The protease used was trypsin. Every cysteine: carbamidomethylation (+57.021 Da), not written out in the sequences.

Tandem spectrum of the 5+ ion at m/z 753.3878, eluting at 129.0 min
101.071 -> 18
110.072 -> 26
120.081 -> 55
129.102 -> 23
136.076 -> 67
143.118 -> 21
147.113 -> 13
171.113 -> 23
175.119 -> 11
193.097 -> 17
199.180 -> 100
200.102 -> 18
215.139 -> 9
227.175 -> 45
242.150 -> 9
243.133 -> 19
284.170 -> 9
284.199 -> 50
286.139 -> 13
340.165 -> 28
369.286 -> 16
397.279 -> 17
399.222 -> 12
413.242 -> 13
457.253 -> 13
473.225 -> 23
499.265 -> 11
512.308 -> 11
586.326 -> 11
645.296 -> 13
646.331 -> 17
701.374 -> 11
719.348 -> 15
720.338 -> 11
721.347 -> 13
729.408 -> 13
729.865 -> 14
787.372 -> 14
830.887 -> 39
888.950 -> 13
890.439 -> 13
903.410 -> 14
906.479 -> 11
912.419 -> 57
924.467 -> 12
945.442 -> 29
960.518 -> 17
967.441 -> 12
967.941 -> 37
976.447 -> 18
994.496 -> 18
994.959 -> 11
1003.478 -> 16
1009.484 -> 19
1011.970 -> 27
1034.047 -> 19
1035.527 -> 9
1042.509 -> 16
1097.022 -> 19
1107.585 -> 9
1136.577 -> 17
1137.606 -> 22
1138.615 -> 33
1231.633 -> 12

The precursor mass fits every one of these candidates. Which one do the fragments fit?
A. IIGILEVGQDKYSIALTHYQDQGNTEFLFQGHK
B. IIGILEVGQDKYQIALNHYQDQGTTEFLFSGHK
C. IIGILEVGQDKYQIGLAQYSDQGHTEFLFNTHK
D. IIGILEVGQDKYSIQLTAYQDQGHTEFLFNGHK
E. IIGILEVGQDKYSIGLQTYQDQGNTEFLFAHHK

C

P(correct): 0.99
Identified fragments: 199.180 a2, 136.076 imm(Y), 912.419 y15^2, 120.081 imm(F), 284.199 b3, 227.175 b2, 830.887 y14^2, 967.941 y16-NH3^2, 1011.970 y17^2, 110.072 imm(H), 129.102 y1-H2O, 171.113 internal-IG, 143.118 internal-IG-CO, 1097.022 y19^2, 243.133 internal-LE, 101.071 imm(Q), 976.447 y16^2, 200.102 internal-AQ, 646.331 y5, 397.279 b4, 1136.577 y9, 369.286 a4, 903.410 y15-H2O^2, 729.865 y12^2, 787.372 y13^2, 147.113 y1, 729.408 b13^2, 413.242 internal-GILE, 721.347 y12-NH3^2, 286.139 internal-EVG, 967.441 y16-H2O^2, 399.222 internal-LEVG, 499.265 y4, 906.479 y7, 284.170 y2, 242.150 internal-QI, 1035.527 y8, 215.139 internal-LE-CO